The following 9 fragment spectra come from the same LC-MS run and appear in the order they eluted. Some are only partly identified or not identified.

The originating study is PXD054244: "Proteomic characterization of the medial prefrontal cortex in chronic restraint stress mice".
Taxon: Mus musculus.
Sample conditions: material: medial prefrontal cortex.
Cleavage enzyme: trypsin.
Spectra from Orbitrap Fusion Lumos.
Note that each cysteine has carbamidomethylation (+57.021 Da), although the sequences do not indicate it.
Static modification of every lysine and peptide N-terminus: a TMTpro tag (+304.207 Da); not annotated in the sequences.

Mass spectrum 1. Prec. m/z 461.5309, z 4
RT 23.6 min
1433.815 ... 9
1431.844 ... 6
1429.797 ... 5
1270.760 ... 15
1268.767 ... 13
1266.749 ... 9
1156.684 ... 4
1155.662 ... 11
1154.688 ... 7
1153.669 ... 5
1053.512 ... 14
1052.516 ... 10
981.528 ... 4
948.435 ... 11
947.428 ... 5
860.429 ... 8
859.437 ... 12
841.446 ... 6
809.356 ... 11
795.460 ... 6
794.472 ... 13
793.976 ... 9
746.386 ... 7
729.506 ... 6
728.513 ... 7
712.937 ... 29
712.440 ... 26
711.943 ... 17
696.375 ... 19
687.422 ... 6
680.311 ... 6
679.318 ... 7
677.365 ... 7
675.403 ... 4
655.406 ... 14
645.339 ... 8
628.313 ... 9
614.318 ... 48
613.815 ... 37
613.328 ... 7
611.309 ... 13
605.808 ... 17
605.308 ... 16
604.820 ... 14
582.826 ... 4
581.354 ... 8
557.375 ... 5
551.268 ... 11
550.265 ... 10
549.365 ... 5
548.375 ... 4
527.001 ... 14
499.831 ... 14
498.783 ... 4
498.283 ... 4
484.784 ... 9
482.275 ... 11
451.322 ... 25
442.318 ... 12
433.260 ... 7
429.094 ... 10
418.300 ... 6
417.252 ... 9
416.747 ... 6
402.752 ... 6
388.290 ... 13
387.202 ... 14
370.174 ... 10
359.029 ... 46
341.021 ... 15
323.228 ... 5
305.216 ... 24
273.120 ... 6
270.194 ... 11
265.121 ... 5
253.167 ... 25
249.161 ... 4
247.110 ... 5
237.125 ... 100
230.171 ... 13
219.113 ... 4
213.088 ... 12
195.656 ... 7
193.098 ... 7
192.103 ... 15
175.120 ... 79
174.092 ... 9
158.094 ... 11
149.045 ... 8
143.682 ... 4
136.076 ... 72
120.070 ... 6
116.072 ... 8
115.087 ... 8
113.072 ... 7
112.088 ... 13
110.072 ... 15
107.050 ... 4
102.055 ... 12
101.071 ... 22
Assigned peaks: none
Putative peptide: unidentified
Observed mass: 1842.094 Da

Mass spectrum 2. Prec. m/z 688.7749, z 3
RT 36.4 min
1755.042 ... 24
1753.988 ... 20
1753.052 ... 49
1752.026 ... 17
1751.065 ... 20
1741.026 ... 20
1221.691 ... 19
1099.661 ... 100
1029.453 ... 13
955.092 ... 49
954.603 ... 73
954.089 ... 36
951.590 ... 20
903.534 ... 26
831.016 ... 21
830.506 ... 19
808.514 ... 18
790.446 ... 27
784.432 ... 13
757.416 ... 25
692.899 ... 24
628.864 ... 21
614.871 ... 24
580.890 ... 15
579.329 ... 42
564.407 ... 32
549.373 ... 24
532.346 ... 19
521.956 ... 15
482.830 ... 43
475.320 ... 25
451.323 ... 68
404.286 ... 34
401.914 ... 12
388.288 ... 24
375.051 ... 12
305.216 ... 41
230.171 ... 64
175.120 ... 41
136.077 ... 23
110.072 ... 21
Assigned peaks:
451.323  y(1) +K
564.407  y(2) +L
614.871  y(9)^2
831.016  y(10)^2 +K
404.286  b(1) +V
482.830  b(3)^2 +KQ
305.216  whole tag
Putative peptide: VKQPPPSTGLK [favoured] or VAGKPVLTAVSGVTR via the M+1 peak [outside chance]
The evidence is split between these peptides.
Observed mass: 2063.303 Da

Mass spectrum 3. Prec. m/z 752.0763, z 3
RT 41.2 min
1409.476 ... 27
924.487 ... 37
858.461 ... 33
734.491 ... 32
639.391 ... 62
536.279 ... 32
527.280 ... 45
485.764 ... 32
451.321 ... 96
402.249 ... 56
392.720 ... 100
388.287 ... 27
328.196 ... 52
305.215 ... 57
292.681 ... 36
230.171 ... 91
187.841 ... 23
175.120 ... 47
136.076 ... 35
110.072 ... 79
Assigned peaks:
451.321  y(1) +K
292.681  b(3)^2 +AHA
328.196  b(4)^2 +A
392.720  b(5)^2 +E
485.764  b(6)^2 +W
536.279  b(7)^2 +T
527.280  b(7)-18^2
110.072  imm(H)
305.215  whole tag
Putative peptide: AHAAEWTANVTAEFK [favoured]
Observed mass: 2253.207 Da

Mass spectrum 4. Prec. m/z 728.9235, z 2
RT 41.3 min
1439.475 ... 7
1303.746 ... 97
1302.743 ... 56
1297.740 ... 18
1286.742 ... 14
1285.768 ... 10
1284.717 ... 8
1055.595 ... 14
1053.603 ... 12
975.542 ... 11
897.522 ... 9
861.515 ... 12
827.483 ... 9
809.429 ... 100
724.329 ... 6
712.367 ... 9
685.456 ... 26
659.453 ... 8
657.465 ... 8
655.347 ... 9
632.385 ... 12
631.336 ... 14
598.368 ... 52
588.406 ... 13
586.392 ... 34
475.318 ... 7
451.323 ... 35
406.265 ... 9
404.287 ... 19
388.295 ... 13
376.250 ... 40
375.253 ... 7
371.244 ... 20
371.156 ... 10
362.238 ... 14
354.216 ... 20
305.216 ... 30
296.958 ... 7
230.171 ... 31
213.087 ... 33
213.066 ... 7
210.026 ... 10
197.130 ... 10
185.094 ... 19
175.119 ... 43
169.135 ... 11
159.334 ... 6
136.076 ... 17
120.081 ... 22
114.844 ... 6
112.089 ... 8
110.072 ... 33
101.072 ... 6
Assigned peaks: none
Putative peptide: not identified
Observed mass: 1455.832 Da

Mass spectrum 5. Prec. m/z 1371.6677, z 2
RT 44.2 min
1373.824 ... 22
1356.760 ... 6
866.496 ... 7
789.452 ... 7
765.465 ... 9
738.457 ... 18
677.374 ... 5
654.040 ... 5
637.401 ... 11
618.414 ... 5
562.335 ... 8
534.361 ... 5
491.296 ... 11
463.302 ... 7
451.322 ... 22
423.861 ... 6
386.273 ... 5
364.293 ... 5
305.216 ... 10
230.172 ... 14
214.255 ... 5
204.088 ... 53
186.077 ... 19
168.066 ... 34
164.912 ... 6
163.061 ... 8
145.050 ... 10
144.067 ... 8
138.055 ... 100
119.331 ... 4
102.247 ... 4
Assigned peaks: none
Putative peptide: unidentified
Observed mass: 2741.321 Da

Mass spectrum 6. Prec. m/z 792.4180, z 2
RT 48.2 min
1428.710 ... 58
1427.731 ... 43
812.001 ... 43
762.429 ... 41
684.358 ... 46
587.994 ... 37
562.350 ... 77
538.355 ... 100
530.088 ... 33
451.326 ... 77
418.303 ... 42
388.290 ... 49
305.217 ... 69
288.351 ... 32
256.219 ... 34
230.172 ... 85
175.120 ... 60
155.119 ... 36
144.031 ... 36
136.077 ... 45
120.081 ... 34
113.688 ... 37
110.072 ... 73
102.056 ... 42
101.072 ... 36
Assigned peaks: none
Putative peptide: none found
Observed mass: 1582.821 Da

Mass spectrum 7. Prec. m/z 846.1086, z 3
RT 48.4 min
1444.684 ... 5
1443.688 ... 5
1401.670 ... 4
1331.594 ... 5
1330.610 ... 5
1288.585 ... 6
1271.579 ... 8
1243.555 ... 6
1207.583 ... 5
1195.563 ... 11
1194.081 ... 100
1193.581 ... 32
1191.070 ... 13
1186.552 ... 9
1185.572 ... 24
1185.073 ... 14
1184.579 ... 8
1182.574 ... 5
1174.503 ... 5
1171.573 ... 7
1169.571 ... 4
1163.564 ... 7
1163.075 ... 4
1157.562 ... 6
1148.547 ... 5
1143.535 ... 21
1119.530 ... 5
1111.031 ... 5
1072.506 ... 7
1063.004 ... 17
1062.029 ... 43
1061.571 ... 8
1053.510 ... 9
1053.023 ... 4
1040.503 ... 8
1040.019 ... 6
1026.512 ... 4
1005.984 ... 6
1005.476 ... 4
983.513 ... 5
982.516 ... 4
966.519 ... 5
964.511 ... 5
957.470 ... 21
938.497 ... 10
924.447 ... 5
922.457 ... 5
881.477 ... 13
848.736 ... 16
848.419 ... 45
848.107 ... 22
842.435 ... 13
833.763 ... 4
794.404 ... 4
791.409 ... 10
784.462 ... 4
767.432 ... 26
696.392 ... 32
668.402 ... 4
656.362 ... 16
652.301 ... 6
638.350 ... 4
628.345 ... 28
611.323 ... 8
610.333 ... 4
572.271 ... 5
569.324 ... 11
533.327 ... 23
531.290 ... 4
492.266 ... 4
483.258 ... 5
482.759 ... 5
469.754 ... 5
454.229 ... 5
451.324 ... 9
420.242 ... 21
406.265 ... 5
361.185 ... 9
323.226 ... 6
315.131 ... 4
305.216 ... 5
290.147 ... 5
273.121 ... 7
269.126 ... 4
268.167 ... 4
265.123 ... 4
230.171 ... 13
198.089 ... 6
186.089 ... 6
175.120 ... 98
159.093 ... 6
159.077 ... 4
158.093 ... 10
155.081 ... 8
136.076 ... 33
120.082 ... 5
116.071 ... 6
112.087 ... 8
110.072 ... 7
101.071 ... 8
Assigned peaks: none
Putative peptide: no confident match
Observed mass: 2535.304 Da

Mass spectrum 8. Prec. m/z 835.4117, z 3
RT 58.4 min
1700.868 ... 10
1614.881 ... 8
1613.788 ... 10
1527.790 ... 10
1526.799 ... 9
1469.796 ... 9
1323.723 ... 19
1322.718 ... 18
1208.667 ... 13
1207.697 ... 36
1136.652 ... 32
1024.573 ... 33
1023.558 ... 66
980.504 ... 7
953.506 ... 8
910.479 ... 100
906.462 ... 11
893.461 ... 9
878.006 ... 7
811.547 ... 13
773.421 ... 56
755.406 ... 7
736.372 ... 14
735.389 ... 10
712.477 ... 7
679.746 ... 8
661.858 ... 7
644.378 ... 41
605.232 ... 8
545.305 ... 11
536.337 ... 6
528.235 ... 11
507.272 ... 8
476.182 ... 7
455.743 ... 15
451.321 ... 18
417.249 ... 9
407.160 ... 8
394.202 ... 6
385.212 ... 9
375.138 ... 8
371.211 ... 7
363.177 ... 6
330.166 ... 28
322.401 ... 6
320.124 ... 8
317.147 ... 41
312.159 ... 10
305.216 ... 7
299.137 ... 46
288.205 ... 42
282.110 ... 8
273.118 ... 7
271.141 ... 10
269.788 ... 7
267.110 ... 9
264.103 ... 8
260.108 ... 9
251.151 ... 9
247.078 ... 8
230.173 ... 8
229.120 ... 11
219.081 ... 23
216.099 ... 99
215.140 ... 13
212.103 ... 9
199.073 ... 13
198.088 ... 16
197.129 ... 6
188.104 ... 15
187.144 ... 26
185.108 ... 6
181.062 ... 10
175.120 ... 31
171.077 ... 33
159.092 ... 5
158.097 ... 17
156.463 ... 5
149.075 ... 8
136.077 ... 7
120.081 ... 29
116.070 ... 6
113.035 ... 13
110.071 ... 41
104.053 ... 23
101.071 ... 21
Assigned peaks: none
Putative peptide: unassigned
Observed mass: 2503.213 Da

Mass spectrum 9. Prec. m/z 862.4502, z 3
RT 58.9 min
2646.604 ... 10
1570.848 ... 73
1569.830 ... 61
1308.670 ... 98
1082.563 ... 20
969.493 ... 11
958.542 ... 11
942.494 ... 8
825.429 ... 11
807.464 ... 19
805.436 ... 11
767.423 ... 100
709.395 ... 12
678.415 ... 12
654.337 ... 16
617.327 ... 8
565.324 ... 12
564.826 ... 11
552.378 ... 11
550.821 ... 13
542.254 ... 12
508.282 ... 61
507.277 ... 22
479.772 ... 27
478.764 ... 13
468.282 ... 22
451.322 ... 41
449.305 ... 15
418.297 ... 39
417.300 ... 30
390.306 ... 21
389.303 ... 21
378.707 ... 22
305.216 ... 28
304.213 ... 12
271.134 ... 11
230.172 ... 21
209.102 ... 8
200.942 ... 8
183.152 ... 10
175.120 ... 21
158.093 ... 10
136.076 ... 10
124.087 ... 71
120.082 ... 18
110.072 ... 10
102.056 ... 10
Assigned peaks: none
Putative peptide: no confident match
Observed mass: 2584.329 Da